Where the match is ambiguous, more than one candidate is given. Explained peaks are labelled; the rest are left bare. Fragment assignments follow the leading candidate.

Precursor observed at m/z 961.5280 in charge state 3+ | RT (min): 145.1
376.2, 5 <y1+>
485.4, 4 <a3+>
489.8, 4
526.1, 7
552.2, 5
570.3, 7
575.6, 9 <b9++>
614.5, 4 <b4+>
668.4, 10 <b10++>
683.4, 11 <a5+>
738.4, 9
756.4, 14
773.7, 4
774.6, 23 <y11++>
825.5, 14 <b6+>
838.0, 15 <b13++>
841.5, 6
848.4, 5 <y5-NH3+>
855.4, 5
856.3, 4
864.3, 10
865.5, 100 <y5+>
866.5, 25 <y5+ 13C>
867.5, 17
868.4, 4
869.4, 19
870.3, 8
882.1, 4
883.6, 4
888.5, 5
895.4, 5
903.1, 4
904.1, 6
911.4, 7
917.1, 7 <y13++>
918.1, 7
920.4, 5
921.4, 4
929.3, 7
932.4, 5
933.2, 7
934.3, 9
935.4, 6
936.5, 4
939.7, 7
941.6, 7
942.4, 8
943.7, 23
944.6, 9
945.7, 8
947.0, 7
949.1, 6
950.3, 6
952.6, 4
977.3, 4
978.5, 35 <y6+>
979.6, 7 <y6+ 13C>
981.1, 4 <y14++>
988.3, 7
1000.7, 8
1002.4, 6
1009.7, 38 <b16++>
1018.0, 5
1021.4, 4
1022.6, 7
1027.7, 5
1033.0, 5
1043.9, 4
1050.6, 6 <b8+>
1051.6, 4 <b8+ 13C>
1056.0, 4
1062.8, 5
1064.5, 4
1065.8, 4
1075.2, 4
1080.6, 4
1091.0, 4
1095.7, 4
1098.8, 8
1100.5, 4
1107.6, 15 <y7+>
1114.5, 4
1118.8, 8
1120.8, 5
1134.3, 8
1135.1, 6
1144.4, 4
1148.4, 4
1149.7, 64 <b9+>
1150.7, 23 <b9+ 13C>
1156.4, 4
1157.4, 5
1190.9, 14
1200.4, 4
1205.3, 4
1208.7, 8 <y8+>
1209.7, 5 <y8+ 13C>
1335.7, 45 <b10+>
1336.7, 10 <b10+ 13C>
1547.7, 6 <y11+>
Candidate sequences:
1. (tmt)-ILGTPNPQVWPELTELPDYNK(tmt): 99%
Modified residues: a TMT 6/10/11-plex tag on the N-terminus and a TMT 6/10/11-plex tag on K21
Elemental formula: C128[13C]8H210N28[15N]2O38
Calculated mass: 2881.5631 Da
Mass error: -0.3 ppm
From protein: Cyclin-dependent kinase 20 (CDK20, Q8IZL9)
Protein positions: 219-239
Organism: Homo sapiens
Order not fixed by the main ion series: I1-T4, P5-N6, P11-L13, P17-N20

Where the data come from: Biological source: Homo sapiens. The sample: fraction: 18. For digestion, trypsin was used. Setup: Orbitrap Fusion Lumos, CID. Fragment tolerance: 0.5 m/z.